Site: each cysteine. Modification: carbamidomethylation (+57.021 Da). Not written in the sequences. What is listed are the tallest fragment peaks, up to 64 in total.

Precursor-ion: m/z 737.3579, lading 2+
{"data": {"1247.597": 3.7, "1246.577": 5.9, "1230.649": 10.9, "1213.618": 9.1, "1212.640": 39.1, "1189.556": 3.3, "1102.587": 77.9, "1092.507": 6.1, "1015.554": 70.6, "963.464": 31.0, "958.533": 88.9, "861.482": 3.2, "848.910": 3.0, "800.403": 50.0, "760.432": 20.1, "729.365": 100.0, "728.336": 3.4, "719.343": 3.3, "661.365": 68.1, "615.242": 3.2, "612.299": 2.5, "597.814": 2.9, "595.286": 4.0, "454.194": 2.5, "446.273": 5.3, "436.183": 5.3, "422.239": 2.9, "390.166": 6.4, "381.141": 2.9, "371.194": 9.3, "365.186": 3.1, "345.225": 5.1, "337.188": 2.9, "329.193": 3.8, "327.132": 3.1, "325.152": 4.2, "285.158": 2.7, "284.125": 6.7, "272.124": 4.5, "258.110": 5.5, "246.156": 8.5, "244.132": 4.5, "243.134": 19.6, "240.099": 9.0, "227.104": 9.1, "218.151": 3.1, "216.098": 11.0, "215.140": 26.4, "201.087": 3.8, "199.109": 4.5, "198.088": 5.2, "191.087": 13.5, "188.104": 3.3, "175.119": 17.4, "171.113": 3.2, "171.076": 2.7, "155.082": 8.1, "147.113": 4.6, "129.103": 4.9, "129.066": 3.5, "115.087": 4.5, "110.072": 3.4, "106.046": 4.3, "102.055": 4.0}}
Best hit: LNGPEYAPSNAGQR - 99%
Chemical formula: C62H96N20O22
Calculated mass: 1472.7008 Da
Mass error: +0.3 ppm
Explained intensity: 28%
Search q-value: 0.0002
From protein: Octanoyltransferase (lipB, A0ABY3Z9E2)
Protein positions: 174-187
Neutral mass: 1472.701 Da
Peak identities: {"102.055": "immonium E", "175.119": "y1", "284.125": "internal-GPE", "285.158": "b3", "365.186": "y7^2+", "390.166": "internal-PEY", "595.286": "y11^2+", "729.365": "y7", "800.403": "y8", "963.464": "y9", "1092.507": "y10", "1189.556": "y11", "1246.577": "y12"}

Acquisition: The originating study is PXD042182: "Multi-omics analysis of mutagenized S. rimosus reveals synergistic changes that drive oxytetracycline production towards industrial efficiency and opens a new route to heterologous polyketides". Source organism: Streptomyces rimosus subsp. rimosus. Sample details: material: cells. The digesting enzyme was trypsin. MS used: Q Exactive HF. Processing: isotope clusters collapsed and converted to charge 1; other peaks left as measured.